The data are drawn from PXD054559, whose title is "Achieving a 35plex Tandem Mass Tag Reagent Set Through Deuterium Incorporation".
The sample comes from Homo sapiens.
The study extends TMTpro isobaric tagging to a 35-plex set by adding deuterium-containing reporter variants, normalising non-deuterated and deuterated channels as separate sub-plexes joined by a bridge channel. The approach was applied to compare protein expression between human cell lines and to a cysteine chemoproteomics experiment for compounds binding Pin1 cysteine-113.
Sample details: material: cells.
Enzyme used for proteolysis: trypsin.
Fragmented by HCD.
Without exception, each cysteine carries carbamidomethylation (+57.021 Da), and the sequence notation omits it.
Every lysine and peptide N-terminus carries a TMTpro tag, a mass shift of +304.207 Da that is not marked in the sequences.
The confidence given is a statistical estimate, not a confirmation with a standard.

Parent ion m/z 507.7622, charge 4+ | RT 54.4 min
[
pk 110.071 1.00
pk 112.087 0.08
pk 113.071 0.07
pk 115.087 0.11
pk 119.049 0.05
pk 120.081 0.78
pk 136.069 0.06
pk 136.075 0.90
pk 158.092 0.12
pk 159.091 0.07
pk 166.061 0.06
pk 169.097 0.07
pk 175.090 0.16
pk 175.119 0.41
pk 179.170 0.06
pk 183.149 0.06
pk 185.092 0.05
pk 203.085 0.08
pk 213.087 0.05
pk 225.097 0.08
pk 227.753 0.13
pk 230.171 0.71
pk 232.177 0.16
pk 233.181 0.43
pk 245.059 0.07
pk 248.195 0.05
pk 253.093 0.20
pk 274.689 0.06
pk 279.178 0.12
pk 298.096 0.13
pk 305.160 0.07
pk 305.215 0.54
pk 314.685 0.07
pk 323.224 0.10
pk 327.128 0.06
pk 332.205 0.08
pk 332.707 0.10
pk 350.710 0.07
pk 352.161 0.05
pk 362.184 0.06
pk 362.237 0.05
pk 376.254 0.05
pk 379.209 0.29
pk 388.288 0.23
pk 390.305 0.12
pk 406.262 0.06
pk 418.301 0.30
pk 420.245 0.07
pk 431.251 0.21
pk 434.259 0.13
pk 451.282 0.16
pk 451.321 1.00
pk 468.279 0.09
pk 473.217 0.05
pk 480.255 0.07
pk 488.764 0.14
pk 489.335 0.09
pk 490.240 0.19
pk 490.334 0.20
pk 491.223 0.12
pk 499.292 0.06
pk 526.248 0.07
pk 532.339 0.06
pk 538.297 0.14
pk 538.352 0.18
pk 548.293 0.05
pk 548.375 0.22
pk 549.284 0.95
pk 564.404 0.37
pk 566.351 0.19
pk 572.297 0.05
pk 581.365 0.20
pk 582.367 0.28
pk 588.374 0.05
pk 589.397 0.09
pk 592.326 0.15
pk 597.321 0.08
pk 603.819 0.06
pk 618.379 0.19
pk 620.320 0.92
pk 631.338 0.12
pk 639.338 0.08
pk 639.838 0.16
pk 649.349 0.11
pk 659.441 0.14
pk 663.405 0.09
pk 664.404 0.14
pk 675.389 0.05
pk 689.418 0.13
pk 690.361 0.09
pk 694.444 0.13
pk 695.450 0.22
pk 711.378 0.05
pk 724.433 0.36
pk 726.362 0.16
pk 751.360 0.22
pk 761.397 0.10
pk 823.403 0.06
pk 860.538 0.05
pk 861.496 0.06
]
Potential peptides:
1. EDAMAMVDHCLK, probability 99%
Backbone bonds with an ion: 11 of 11
Species: Homo sapiens
Neutral mass: 2027.020 Da
Peak assignments:
mz,ion
451.321,y1
110.071,immonium H
549.284,b2
620.320,b3
305.215,whole tag
564.404,y2
724.433,y3
751.360,b4
431.251,y4++
592.326,a3
538.297,y6++
488.764,y5++
434.259,b1
639.338,y8++
480.255,y5-NH3++
406.262,a1
861.496,y4
603.819,y7++
352.161,VDH internal